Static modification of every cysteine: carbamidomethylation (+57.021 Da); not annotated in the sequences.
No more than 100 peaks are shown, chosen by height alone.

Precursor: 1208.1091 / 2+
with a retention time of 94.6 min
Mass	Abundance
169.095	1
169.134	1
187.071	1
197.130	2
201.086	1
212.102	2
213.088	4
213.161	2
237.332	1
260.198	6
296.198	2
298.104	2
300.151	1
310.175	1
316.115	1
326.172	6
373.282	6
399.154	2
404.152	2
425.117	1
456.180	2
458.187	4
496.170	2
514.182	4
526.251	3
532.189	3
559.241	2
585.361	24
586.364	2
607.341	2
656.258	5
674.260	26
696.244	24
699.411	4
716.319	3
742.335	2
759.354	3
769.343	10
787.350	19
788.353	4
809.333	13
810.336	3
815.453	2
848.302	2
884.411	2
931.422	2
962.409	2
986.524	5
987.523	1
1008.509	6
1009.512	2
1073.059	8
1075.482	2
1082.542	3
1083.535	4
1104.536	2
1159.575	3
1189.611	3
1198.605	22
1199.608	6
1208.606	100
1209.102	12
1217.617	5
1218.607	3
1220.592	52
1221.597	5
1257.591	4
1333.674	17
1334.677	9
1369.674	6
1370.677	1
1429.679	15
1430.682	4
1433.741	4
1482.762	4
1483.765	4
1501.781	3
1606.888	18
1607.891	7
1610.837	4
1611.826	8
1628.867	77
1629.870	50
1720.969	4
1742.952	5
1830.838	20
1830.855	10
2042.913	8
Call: AAEGETDIPVVIPDTWNPDILK plus a sodium ion in place of a proton (+21.982 Da), site not determined
Match confidence: probable
Protein: methionine--tRNA ligase (SMACR_05195, A0A8S8ZUZ7)
Species: Sordaria macrospora
Peak assignments: 169.13 (int PV-CO), 187.07 (int EG), 197.13 (int PV), 201.09 (int AE), 212.10 (int NP), 213.09 (int PD), 213.16 (int VI), 260.20 (y2), 296.20 (int PVV), 298.10 (int EGE-H2O), 316.12 (int EGE), 326.17 (int DIP), 373.28 (y3), 458.19 (b5), 559.24 (b6), 585.36 (y5), 586.36 (y5 13C), 656.26 (b7-H2O), 674.26 (b7), 699.41 (y6), 759.35 (a8), 769.34 (b8-H2O), 787.35 (b8), 788.35 (b8 13C), 884.41 (b9), 986.52 (y8), 987.52 (y8 13C), 1082.54 (b11), 1220.59 (y10), 1221.60 (y10 13C), 1333.67 (y11), 1334.68 (y11 13C), 1429.68 (b14), 1430.68 (b14 13C), 1610.84 (y14-H2O), 1611.83 (y14-NH3), 1628.87 (y14), 1629.87 (y14 13C), 1830.86 (b17), 2042.91 (b19)

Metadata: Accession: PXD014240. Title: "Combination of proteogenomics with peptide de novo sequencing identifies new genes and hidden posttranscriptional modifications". The biological material was derived from Sordaria macrospora. Sample details: strain: R19027 (wild type); genotype: wild type; genome: PRJNA391581; material: mycelium; time: 7 days; medium: BMM liquid medium; method: trypsin digestion, pH 8. Digested with trypsin.